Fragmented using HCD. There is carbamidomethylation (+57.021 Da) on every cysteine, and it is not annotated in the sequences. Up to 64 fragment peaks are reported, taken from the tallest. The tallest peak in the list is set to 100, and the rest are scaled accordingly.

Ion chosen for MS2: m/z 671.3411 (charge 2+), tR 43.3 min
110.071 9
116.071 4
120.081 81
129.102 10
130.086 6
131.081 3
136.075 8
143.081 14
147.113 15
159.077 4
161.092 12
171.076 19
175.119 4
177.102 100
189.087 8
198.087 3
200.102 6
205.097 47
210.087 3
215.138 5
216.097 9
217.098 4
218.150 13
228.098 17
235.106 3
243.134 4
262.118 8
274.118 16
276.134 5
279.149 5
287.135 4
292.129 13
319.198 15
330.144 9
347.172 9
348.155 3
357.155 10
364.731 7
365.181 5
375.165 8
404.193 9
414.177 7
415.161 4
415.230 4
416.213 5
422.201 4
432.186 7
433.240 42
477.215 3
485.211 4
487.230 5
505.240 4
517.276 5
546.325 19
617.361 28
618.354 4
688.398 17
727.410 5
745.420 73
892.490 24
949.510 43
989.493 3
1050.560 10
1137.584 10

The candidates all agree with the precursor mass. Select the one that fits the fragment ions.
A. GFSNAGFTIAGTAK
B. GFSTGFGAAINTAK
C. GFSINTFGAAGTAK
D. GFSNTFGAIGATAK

Choice B, GFSTGFGAAINTAK.

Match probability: 99%
Fragment assignments: 120.081 immonium F, 129.102 y1-H2O, 130.086 y1-NH3, 131.081 internal TG-CO, 143.081 internal AA, 147.113 y1, 159.077 internal TG, 161.092 internal ST-CO, 171.076 internal ST-H2O, 177.102 a2, 189.087 internal ST, 198.087 internal NT-H2O, 200.102 internal GAA, 205.097 b2, 216.097 internal NT, 217.098 internal FS-H2O, 218.150 y2, 235.106 internal FS, 262.118 internal GFG, 274.118 b3-H2O, 276.134 internal FGA, 287.135 internal NTA, 292.129 b3, 319.198 y3, 347.172 internal FGAA, 375.165 b4-H2O, 415.230 y4-H2O, 416.213 y4-NH3, 432.186 b5-H2O, 433.240 y4, 546.325 y5, 617.361 y6, 688.398 y7, 727.410 y8-H2O, 745.420 y8, 892.490 y9, 949.510 y10, 1050.560 y11, 1137.584 y12